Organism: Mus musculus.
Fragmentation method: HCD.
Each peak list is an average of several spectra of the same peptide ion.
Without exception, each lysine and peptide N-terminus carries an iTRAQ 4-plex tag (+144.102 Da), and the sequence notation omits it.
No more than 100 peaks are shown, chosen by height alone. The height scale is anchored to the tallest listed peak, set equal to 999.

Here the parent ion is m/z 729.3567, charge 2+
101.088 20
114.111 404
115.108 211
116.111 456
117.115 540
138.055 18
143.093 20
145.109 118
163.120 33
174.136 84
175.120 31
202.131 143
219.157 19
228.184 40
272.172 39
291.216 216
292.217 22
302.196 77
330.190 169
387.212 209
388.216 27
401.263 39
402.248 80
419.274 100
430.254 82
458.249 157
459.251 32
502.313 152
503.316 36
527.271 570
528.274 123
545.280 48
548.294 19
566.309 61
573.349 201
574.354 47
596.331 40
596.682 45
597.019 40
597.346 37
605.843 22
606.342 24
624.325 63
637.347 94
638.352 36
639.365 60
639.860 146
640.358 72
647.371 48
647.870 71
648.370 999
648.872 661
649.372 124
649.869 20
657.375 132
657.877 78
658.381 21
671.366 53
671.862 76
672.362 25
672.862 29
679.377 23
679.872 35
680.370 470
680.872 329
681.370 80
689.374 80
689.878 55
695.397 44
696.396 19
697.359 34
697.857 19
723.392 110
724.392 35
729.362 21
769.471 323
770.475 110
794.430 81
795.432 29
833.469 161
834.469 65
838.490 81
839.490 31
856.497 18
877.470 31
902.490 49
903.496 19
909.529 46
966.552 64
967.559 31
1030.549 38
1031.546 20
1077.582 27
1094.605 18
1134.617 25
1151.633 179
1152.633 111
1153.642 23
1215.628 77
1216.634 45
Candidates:
1. GQGAS(ph)PVAM(ox)QK	very high
PTMs: phosphorylation on S5 and oxidation on M9
Molecular formula: C52[13C]6H101N16[15N]2O21PS
Matched intensity: 61%
Protein match: Vinculin (Vcl, Q64727)
Residues: 342-352
Stretches of unproven order: P6-V7
Assignments: b5-H3PO4 (527.27), reporter ion (117.12), parent-H3PO4^2+ (680.37), reporter ion (116.11), reporter ion (114.11), parent-H3PO4^2+ 13C (680.87), y6-CH4SO (769.47), y1 (291.22), reporter ion (115.11), b3 (387.21), y4-CH4SO (573.35), b2 (330.19), y6 (833.47), b4 (458.25), y3-CH4SO (502.31), b1 (202.13), b5-H3PO4 13C (528.27), tag ion (145.11), b7-H3PO4 (723.39), y6-CH4SO 13C (770.48), y2 (419.27), y4 (637.35), a1 (174.14), a4 (430.25), b8-H3PO4 (794.43), parent-H3PO4^2+ 13C2 (681.37), y2-NH3 (402.25), a2 (302.20), y6 13C (834.47), b6-H3PO4 (624.33), y3 (566.31), y7-H3PO4 (902.49), y4-CH4SO 13C (574.35), y2-H2O (401.26), y9-H3PO4 (1030.55), y4 13C (638.35), y3-CH4SO 13C (503.32), b7-H3PO4 13C (724.39), parent-CH4SO^2+ (697.36), b4 13C (459.25), b8-H3PO4 13C (795.43), b3 13C (388.22), y1 13C (292.22), parent^2+ (729.36), y9-H3PO4 13C (1031.55), y7-H3PO4 13C (903.50), y3-H2O (548.29), parent-CH4SO^2+ 13C (697.86)